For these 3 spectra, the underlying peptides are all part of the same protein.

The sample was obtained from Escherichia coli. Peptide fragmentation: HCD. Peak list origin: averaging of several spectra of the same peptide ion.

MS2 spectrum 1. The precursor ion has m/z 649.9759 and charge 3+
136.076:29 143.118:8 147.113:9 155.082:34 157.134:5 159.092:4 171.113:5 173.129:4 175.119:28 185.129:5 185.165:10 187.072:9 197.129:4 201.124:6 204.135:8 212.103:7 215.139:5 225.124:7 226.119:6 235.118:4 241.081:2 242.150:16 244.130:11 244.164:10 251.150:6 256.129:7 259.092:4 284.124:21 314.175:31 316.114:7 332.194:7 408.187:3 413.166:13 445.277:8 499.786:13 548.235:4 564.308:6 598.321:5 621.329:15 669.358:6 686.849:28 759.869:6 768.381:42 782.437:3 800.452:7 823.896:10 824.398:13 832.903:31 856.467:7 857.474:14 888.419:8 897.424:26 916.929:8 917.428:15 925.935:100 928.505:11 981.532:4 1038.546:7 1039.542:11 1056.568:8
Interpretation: PGEEYMNEAQLAHFRR
Assignment confidence: high
Assignments: immonium Y 136.08 | b2 155.08 | internal-LA-CO 157.13 | y1 175.12 | internal-LA 185.13 | internal-GE 187.07 | internal-EE-H2O 241.08 | internal-QL 242.15 | a3 256.13 | internal-EE 259.09 | b3 284.12 | internal-GEE 316.11 | b4 413.17 | y8^2 499.79 | y9^2 564.31 | y4-NH3 598.32 | y10^2 621.33 | y5-NH3 669.36 | y11^2 686.85 | y12-NH3^2 759.87 | y12^2 768.38 | y6-NH3 782.44 | y13-H2O^2 823.90 | y13-H2O^2 M+1 824.40 | y13^2 832.90 | y14-H2O^2 888.42 | y14^2 897.42 | y15-H2O^2 916.93 | y15-NH3^2 917.43 | y15^2 925.94 | y8-NH3 981.53

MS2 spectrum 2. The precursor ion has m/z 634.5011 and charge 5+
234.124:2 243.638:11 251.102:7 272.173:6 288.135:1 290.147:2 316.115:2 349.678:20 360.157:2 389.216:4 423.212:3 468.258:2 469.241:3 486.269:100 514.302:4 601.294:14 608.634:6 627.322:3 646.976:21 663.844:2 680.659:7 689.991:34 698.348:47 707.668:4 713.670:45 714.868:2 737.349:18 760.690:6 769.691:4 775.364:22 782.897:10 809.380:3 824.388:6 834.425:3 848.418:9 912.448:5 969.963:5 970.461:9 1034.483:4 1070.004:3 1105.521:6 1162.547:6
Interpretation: NQLRDEVDRTVTHMQDEAANFPDPVDR
Assignment confidence: high
Assignments: y4^2 243.64 | y2 290.15 | internal-DEA 316.12 | y6^2 349.68 | internal-FPD 360.16 | y3 389.22 | y7^2 423.21 | y4-H2O 468.26 | y4-NH3 469.24 | y4 486.27 | y5 601.29 | b15^3 608.63 | b5 627.32 | b16^3 646.98 | b11^2 663.84 | b17^3 689.99 | y6 698.35 | b18^3 713.67 | b20^3 775.36 | b13^2 782.90 | b21^3 824.39 | b14^2 848.42 | b15^2 912.45 | b16^2 969.96 | b8 970.46 | b17^2 1034.48 | b18^2 1070.00 | b19^2 1105.52 | b20^2 1162.55

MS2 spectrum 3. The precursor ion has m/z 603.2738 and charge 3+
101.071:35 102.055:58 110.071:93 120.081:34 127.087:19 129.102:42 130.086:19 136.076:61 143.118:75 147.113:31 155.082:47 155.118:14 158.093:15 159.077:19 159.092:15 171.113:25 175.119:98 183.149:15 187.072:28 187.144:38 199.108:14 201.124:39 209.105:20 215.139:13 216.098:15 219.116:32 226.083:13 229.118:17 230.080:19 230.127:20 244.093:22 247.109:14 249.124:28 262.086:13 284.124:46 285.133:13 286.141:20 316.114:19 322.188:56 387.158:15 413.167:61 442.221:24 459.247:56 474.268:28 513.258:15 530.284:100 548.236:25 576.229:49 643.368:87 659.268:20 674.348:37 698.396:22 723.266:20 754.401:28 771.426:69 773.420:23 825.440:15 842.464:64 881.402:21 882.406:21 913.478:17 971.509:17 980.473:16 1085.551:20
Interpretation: PGEEYM[Oxidation]NEAQLAHFR
Assignment confidence: high
Assignments: immonium Q 101.07 | immonium E 102.06 | immonium H 110.07 | immonium F 120.08 | a2 127.09 | immonium Y 136.08 | b2 155.08 | y1-NH3 158.09 | internal-GE-CO 159.08 | y1 175.12 | internal-GE 187.07 | internal-AH 209.11 | internal-NE-CO 216.10 | internal-NE-H2O 226.08 | y3^2 230.13 | internal-NE 244.09 | internal-M[Oxidation]N 262.09 | b3 284.12 | internal-HF 285.13 | internal-GEE 316.11 | y2 322.19 | b4 413.17 | y3-NH3 442.22 | y3 459.25 | y4-NH3 513.26 | y4 530.28 | a5 548.24 | b5 576.23 | y5 643.37 | b6-CH4SO 659.27 | b6 723.27 | y6-NH3 754.40 | y6 771.43 | y7-NH3 825.44 | y7 842.46 | y8 971.51 | y9 1085.55

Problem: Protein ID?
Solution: RNA polymerase-binding transcription factor DksA (dksA, P0ABS1).

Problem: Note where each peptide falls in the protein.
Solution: PGEEYMNEAQLAHFR (27-41), PGEEYMNEAQLAHFRR (27-42), NQLRDEVDRTVTHMQDEAANFPDPVDR (49-75).

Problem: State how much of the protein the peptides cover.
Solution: 43 of 151 residues; coverage 28%.